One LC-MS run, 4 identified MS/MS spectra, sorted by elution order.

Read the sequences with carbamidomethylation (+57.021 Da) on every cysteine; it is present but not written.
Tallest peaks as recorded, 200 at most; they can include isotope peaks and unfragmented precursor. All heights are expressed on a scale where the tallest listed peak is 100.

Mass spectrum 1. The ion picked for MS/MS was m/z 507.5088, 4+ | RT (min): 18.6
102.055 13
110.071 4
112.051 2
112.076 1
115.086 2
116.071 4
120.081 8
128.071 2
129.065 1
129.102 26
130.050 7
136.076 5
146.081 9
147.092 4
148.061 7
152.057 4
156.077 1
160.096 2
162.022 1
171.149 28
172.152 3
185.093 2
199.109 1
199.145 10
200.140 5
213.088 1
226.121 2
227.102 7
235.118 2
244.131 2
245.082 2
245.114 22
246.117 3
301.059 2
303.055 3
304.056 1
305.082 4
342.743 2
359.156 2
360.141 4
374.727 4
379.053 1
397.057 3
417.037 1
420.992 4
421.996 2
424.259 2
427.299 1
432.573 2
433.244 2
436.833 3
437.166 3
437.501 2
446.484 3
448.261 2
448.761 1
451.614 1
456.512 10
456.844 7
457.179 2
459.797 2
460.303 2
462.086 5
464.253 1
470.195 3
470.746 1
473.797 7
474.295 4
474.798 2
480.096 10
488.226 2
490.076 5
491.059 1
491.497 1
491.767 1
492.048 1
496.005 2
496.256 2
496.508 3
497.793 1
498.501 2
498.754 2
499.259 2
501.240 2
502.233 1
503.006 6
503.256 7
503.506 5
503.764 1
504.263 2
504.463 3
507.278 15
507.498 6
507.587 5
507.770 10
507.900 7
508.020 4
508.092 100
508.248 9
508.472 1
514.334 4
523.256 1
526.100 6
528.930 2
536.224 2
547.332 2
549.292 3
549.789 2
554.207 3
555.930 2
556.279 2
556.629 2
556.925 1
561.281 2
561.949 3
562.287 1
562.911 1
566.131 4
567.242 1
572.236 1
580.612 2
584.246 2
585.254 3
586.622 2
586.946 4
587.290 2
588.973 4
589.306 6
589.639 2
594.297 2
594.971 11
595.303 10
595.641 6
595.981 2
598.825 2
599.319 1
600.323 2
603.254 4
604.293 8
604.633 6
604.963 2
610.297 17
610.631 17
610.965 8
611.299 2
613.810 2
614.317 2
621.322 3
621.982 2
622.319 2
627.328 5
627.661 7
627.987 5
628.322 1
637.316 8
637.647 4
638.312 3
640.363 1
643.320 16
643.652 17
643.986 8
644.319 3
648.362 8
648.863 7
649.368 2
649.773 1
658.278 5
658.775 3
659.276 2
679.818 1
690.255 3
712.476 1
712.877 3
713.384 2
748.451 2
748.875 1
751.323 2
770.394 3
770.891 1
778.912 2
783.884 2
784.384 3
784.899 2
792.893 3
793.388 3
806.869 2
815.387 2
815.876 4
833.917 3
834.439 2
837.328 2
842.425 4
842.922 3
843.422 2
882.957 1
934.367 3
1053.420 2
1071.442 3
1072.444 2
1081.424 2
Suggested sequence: VVAKKSVPHFSDEDKDPE (prob. 99%)
Molecular formula: C89H139N23O31
Mass error: +2.6 ppm
Order taken from the database: S6-V7, P8-H9, S11-D12
What each peak is:
171.149 a2
245.114 y2
643.652 y17+++ isotope
610.297 y16+++
610.631 y16+++ isotope
643.320 y17+++
102.055 imm(E)
594.971 b16+++
595.303 b16+++ isotope
199.145 b2
610.965 y16+++ 2nd isotope
648.362 b12++
643.986 y17+++ 2nd isotope
120.081 imm(F)
627.661 b17+++ isotope
227.102 y2-H2O
503.256 parent-NH3++++
130.050 y1-H2O
648.863 b12++ isotope
148.061 y1
473.797 b9++
503.006 parent-H2O++++
595.641 b16+++ 2nd isotope
627.328 b17+++
200.140 int. AK
658.278 y11++
503.506 parent-NH3++++ isotope
110.071 imm(H)
474.295 b9++ isotope
360.141 y3
712.877 b13++
658.775 y11++ isotope
934.367 y8
585.254 y5-H2O
644.319 y17+++ 3rd isotope
246.117 y2 isotope
172.152 a2 isotope
770.394 b14++
432.573 b12+++
751.323 y13++
359.156 int. DKD
834.439 b15++
244.131 int. DK
815.387 y14++
235.118 int. PH
713.384 b13++ isotope
185.093 int. DP-CO
611.299 y16+++ 3rd isotope
649.368 b12++ 2nd isotope
586.622 y15+++
1081.424 y9
595.981 b16+++ 3rd isotope
547.332 b10++
806.869 y14-NH3++
474.798 b9++ 2nd isotope
556.629 b15+++
584.246 int. PHFSD
659.276 y11++ 2nd isotope
649.773 y11-NH3++
770.891 b14++ isotope
882.957 b16-H2O++
213.088 int. DP
712.476 b7

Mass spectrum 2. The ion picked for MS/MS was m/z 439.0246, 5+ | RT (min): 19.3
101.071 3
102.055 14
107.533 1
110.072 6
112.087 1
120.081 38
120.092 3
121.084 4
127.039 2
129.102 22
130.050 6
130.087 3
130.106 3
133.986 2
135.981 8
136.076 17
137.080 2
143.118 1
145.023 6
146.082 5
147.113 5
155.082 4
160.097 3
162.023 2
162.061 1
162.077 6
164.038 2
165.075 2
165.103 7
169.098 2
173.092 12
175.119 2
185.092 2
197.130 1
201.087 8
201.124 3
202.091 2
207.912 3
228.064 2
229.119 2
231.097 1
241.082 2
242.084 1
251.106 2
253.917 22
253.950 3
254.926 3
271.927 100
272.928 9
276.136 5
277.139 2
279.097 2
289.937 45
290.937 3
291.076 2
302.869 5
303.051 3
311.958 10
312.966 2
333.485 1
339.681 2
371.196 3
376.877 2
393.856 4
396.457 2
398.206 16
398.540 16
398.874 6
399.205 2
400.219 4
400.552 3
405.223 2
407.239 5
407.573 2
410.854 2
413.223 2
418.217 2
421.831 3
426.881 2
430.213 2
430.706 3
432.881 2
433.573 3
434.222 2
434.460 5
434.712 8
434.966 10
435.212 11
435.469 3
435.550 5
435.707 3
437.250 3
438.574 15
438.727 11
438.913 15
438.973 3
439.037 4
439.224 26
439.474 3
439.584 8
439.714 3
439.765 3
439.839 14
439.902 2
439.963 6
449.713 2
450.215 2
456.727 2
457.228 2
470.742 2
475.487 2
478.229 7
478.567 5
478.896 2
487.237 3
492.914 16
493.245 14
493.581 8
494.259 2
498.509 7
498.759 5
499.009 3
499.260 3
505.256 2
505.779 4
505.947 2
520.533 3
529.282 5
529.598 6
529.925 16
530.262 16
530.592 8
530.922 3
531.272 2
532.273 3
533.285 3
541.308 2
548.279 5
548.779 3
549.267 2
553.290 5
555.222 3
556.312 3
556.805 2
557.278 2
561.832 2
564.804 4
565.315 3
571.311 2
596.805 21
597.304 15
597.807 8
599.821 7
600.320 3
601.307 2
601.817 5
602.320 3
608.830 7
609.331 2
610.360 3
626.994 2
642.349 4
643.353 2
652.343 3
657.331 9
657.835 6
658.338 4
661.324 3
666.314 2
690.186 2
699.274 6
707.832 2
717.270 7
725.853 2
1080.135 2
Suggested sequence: AELKEAVEEPSSKDVM[Oxidation]EKR (prob. 90%)
Molecular formula: C91H155N25O35S
Mass error: +1.3 ppm
Order taken from the database: A1-E2, L3-E5, S11-D14, V15-K18
What each peak is:
596.805 y10++
398.206 y10+++
398.540 y10+++ isotope
597.304 y10++ isotope
102.055 imm(E)
173.092 a2
597.807 y10++ 2nd isotope
201.087 b2
398.874 y10+++ 2nd isotope
553.290 b5-H2O
548.279 y9++
642.349 b6
564.804 y10-CH4SO++
548.779 y9++ isotope
661.324 y11++
571.311 b5
725.853 y12++
339.681 y5++
643.353 b6 isotope
505.256 b14+++
202.091 b2 isotope
175.119 y1
399.205 y10+++ 3rd isotope
112.087 imm(R-NH3)

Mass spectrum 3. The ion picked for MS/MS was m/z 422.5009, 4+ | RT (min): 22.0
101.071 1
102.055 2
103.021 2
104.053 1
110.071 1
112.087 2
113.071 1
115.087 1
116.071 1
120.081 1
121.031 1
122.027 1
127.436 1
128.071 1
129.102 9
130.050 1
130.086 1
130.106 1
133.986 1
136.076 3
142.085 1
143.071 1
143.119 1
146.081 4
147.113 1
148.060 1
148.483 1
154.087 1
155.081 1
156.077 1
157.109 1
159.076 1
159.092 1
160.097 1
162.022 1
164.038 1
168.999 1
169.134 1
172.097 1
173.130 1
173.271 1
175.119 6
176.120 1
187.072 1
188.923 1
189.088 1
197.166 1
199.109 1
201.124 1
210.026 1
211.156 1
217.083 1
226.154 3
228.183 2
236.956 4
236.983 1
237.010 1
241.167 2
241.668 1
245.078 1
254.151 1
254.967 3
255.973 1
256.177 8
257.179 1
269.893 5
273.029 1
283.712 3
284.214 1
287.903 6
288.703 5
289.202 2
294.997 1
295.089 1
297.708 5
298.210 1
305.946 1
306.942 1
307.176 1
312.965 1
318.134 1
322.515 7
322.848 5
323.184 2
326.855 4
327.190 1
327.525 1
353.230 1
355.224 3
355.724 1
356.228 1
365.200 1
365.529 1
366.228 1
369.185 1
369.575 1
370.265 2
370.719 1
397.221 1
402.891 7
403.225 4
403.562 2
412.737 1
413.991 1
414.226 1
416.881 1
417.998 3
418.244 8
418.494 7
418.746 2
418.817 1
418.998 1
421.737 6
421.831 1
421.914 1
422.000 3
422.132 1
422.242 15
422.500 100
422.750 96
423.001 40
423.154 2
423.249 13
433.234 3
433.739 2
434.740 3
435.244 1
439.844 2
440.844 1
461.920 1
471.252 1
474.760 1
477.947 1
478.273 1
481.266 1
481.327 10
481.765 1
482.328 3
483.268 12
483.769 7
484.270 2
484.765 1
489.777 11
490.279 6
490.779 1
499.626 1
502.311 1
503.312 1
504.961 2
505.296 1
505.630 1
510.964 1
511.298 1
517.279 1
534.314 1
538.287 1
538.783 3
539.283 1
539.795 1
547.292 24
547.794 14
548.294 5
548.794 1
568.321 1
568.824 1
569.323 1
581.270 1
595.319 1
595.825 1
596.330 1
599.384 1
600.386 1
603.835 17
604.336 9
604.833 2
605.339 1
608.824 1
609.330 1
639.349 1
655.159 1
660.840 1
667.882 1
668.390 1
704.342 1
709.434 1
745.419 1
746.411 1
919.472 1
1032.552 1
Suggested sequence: RVPKLDLKRQYDR (prob. 99%)
Molecular formula: C74H127N25O20
Mass error: +3.3 ppm
Order taken from the database: Q10-D12
What each peak is:
422.500 parent++++
422.750 parent++++ isotope
423.001 parent++++ 2nd isotope
547.292 y8++
603.835 y9++
547.794 y8++ isotope
423.249 parent++++ 3rd isotope
489.777 y7++
481.327 b4
604.336 y9++ isotope
256.177 b2
418.244 parent-NH3++++
418.494 parent-NH3++++ isotope
402.891 y9+++
490.279 y7++ isotope
175.119 y1
548.294 y8++ 2nd isotope
288.703 b5-H2O++
297.708 b5++
403.225 y9+++ isotope
326.855 y7+++
136.076 imm(Y)
433.234 y6++
355.224 b6++
417.998 parent-H2O++++
226.154 int. PK
482.328 b4 isotope
538.783 y8-NH3++
604.833 y9++ 2nd isotope
403.562 y9+++ 2nd isotope
241.167 b4++
289.202 b5-H2O++ isotope
418.746 parent-NH3++++ 2nd isotope
433.739 y6++ isotope
228.183 a2
112.087 imm(R-NH3)
504.961 b12+++
667.882 y10++
505.296 b12+++ isotope
490.779 y7++ 2nd isotope
505.630 b12+++ 2nd isotope
596.330 y9-NH3++ 2nd isotope
120.081 b2-NH3++
595.825 y9-NH3++ isotope
355.724 b6++ isotope
539.283 y8-NH3++ isotope
327.190 y7+++ isotope
595.319 y9-NH3++
298.210 b5++ isotope
157.109 y1-H2O
709.434 b6
369.575 b9+++
581.270 y4
548.794 y8++ 3rd isotope
365.200 y8+++
510.964 y12+++
353.230 b3
538.287 y8-H2O++
511.298 y12+++ isotope
101.071 imm(Q)
327.525 y7+++ 2nd isotope
356.228 b6++ 2nd isotope
481.266 y7-NH3++
605.339 y9++ 3rd isotope
418.998 parent-NH3++++ 3rd isotope
481.765 y7-NH3++ isotope
241.668 b4++ isotope
257.179 b2 isotope
369.185 y5++
176.120 y1 isotope

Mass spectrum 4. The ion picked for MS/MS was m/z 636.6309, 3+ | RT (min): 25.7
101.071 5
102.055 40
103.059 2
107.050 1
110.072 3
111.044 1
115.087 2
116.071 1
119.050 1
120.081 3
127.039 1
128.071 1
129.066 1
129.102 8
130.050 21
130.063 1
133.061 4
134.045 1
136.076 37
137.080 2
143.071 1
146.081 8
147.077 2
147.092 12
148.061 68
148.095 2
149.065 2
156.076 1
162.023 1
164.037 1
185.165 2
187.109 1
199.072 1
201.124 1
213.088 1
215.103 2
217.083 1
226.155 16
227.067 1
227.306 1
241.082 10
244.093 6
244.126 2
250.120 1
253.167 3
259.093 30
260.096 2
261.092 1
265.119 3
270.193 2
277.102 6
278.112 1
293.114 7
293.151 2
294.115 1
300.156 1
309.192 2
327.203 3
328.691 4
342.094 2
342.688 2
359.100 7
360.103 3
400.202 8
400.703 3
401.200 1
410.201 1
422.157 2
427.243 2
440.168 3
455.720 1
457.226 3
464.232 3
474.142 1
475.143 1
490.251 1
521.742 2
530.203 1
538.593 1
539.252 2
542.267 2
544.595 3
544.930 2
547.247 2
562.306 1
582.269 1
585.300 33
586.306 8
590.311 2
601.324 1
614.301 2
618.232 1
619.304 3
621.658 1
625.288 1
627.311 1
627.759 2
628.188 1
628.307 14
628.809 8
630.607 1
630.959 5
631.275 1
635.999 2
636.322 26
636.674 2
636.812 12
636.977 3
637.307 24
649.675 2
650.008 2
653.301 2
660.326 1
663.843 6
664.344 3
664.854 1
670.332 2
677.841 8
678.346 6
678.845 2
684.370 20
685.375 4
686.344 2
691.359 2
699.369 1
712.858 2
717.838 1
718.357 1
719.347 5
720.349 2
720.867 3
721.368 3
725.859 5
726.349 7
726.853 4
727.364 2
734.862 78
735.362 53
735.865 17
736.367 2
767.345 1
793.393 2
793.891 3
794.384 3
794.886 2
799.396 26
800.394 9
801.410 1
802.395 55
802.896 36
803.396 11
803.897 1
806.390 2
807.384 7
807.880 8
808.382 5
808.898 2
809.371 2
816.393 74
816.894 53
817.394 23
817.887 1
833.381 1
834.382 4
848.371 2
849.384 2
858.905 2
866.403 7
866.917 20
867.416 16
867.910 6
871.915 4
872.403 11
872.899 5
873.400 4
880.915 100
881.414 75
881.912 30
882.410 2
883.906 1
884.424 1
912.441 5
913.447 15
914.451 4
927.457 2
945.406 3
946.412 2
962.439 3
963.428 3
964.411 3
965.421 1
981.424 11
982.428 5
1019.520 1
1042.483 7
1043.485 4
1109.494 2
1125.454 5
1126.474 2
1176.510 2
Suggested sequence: IREADVDQDGRVNYEE (prob. 99%)
Molecular formula: C78H122N24O32
Mass error: +2.7 ppm
Order taken from the database: I1-R2, E3-D5, G10-R11
What each peak is:
880.915 b15++
734.862 b13++
881.414 b15++ isotope
816.393 b14++
148.061 y1
735.362 b13++ isotope
816.894 b14++ isotope
102.055 imm(E)
136.076 imm(Y)
585.300 b5
881.912 b15++ 2nd isotope
259.093 y2-H2O
799.396 b7
817.394 b14++ 2nd isotope
130.050 y1-H2O
684.370 b6
735.865 b13++ 2nd isotope
628.307 b11++
872.403 b15-NH3++
981.424 y8
800.394 b7 isotope
628.809 b11++ isotope
400.202 b7++
807.880 b14-H2O++ isotope
586.306 b5 isotope
677.841 b12++
807.384 b14-H2O++
866.403 y7
293.114 int. YE
1042.483 b9
726.349 b13-NH3++
277.102 y2
678.346 b12++ isotope
244.093 int. DQ
808.382 b14-H2O++ 2nd isotope
101.071 imm(Q)
630.959 parent-NH3+++
872.899 b15-NH3++ isotope
725.859 b13-H2O++
982.428 y8 isotope
685.375 b6 isotope
873.400 b15-NH3++ 2nd isotope
1043.485 b9 isotope
871.915 b15-H2O++
726.853 b13-NH3++ isotope
265.119 int. YE-CO
619.304 b11-H2O++
440.168 y3
464.232 b8++
400.703 b7++ isotope
964.411 y8-NH3
253.167 b2-NH3
1109.494 y9
849.384 y7-NH3
137.080 imm(Y) isotope
422.157 y3-H2O
215.103 int. DV
427.243 int. GRVN
342.688 b6++
260.096 y2-H2O isotope
882.410 b15++ 3rd isotope
293.151 b5++
927.457 b8
149.065 y1 isotope
678.845 b12++ 2nd isotope
270.193 b2
736.367 b13++ 3rd isotope
521.742 b9++
103.059 imm(E) isotope
250.120 int. NY-CO
965.421 y8-NH3 isotope
278.112 int. NY
294.115 int. YE isotope
187.109 int. DV-CO
455.720 b8-NH3++

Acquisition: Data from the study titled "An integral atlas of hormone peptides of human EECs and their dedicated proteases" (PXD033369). Organism: Homo sapiens. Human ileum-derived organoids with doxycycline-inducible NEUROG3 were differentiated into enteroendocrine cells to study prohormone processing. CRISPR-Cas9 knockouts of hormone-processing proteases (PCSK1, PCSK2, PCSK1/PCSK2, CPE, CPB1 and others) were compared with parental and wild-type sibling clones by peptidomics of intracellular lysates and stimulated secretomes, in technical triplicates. Experimental condition: genotype: CPE knockout. Protease treatment was omitted before the peptides were measured. Measurements were performed with Orbitrap Exploris 480 as the instrument.